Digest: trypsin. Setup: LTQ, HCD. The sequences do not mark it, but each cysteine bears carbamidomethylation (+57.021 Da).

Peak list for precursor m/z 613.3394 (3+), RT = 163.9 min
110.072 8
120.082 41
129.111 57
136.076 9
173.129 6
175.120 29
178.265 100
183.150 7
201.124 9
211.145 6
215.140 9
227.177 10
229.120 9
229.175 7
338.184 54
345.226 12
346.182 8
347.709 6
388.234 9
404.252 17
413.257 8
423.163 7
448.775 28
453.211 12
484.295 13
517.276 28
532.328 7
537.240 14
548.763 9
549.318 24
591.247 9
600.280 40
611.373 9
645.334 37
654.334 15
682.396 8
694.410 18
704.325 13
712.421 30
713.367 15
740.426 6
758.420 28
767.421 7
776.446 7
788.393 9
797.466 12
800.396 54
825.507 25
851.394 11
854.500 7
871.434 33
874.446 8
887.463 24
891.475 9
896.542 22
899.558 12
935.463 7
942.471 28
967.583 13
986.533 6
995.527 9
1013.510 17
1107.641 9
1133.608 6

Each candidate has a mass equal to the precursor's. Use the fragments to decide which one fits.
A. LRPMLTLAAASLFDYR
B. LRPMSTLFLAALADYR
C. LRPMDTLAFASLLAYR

A, which is LRPMLTLAAASLFDYR.

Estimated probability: 99%
Peak assignments:
- y1 +R, 175.120
- y2 +Y, 338.184
- y3 +D, 453.211
- y4 +F, 600.280
- y5 +L, 713.367
- y6 +S, 800.396
- y7 +A, 871.434
- y8 +A, 942.471
- y9 +A, 1013.510
- b5, 611.373
- b6 +T, 712.421
- b7 +L, 825.507
- b7^2, 413.257
- b8 +A, 896.542
- b8^2, 448.775
- b9 +A, 967.583
- b9^2, 484.295
- b6-H2O, 694.410
- b6-H2O^2, 347.709
- b7-H2O^2, 404.252
- b11-H2O, 1107.641
- int(SL-CO), 173.129
- int(SL), 201.124
- int(LT), 215.140
- int(MLT), 346.182
- imm. F, 120.082
- imm. Y, 136.076